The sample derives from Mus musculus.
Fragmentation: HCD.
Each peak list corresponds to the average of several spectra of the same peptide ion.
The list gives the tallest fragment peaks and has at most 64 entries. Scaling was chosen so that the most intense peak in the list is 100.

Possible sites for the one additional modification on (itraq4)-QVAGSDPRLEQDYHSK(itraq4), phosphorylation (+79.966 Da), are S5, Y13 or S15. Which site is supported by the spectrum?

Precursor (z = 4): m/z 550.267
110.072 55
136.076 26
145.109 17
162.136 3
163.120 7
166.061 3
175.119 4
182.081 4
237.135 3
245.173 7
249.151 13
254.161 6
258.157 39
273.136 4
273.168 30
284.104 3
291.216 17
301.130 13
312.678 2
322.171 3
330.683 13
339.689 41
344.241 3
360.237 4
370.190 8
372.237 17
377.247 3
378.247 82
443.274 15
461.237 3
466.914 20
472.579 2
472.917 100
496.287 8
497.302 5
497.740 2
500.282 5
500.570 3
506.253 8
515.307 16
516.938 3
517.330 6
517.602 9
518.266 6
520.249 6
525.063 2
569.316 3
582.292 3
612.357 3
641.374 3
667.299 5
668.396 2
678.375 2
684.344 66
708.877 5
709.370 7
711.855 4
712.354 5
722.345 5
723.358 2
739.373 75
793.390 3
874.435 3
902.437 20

There is a fit between y4^2+ at 339.689, y10^3+ at 472.917 and y10^2+ at 708.877 and S5, and none between y4^2+ at 339.689, y10^3+ at 472.917 and y10^2+ at 708.877 and Y13. Putting the modification on S5 matches y4^2+ at 339.689, y2 at 378.247 and y10^3+ at 472.917; putting it on S15 does not. The modification is placed on S5, which gives (itraq4)-QVAGS(ph)DPRLEQDYHSK(itraq4).

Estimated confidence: 0.99
Fragment assignments:
- y1, 291.216
- y2, 378.247
- y3, 515.307
- y3^2+, 258.157
- y4, 678.375
- y4^2+, 339.689
- y5, 793.390
- y8^2+, 582.292
- y10^2+, 708.877
- y10^3+, 472.917
- b1, 273.168
- b2, 372.237
- b3, 443.274
- b5, 667.299
- y2-18, 360.237
- y3-18, 497.302
- y3-18^2+, 249.151
- y4-18^2+, 330.683
- b5-98, 569.316
- b6-98, 684.344
- b12-98^2+, 711.855
- a1, 245.173
- a2, 344.241
- PR internal, 254.161
- YH-28 internal, 273.136
- YH internal, 301.130
- PRLE internal, 496.287
- PRLEQD internal, 739.373
- Imm-H, 110.072
- Imm-Y, 136.076
- cleaved tag, 145.109
- y10^2+ isotope, 709.370
- b12-98^2+ isotope, 712.354